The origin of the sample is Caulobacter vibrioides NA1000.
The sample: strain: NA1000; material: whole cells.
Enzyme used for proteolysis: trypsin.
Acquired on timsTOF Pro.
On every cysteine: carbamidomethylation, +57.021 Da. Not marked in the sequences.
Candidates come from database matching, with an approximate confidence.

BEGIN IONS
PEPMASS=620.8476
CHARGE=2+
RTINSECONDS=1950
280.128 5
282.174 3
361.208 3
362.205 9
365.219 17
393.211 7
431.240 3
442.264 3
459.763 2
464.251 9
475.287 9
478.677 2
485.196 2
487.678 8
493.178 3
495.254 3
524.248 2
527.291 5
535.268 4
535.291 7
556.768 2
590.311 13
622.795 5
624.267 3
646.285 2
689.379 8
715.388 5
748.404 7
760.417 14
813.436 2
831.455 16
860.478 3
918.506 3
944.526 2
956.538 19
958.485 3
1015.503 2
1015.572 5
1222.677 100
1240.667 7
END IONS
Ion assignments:
280.128,b3-NH3
362.205,y4
393.211,b4-NH3
464.251,b5-NH3
475.287,y5
535.291,b6-NH3
590.311,y6
689.379,y7
748.404,b8-H2O
760.417,y8
813.436,y9-H2O
831.455,y9
918.506,b10-H2O
944.526,y10
1015.572,y11
Plausible peptides:
* QPAIAAVDLGASK (99%)
Formula: C54H93N15O18; Theoretical neutral mass: 1239.6823 Da; Backbone bonds with an ion: 8 of 12; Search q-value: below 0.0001; Protein: Cell division protein FtsA (ftsA, A0A0H3C9K0); Location: 21-33; Neutral mass: 1239.681 Da